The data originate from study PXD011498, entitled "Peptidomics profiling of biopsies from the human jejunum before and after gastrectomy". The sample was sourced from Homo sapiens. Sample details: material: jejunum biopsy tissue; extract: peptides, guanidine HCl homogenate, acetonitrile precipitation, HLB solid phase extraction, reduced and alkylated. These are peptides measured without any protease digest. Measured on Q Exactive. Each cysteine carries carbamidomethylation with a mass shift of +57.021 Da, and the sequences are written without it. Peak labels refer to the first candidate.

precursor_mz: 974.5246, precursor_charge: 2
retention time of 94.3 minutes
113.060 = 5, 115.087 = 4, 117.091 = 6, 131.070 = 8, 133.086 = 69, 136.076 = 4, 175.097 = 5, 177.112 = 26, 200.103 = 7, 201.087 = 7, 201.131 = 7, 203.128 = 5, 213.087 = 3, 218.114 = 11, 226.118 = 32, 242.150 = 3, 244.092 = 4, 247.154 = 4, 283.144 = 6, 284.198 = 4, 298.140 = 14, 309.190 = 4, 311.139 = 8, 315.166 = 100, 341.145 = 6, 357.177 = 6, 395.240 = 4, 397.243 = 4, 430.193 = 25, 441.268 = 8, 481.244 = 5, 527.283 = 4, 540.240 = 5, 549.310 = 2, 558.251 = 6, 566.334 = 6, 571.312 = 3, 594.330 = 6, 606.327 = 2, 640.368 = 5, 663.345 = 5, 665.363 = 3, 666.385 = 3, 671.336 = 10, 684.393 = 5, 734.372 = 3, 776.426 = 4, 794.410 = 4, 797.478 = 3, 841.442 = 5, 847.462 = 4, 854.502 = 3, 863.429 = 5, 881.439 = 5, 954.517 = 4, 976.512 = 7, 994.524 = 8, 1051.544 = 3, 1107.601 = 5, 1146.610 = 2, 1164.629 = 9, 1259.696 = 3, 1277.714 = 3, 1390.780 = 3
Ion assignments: 218.11: y_2 +QA | 315.17: y_3 +P | 430.19: y_4 +D | 558.25: y_5 +Q | 671.34: y_6 +L | 841.44: y_8 +GL | 954.52: y_9 +L | 311.14: b_2 +YF | 481.24: b_4 +LG | 594.33: b_5 +I | 665.36: b_6 +A | 794.41: b_7 +E | 881.44: b_8 +S | 994.52: b_9 +L | 1107.60: b_10 +L | 1164.63: b_11 +G | 1277.71: b_12 +L | 200.10: y_2-H2O | 201.09: y_2-NH3 | 298.14: y_3-NH3 | 540.24: y_5-H2O | 863.43: b_8-H2O | 976.51: b_9-H2O | 1146.61: b_11-H2O | 1259.70: b_12-H2O | 283.14: a_2 | 566.33: a_5 | 213.09: internal DP | 226.12: internal PQ | 242.15: internal LQ | 244.09: internal QD | 284.20: internal LGI | 341.15: internal QDP | 357.18: internal LQD | 136.08: imm Y
Shortlist:
1) YFLGIAESLLGLLQDPQA | 99%
Elemental formula: C91H142N20O27 | Theoretical neutral mass: 1947.0353 Da | Precursor mass error: -0.4 ppm | Explained intensity: 62% | Source protein: Mitochondrial glutamate carrier 1 (SLC25A22, Q9H936) | Residues: 306-323 | Precursor neutral mass: 1947.035 Da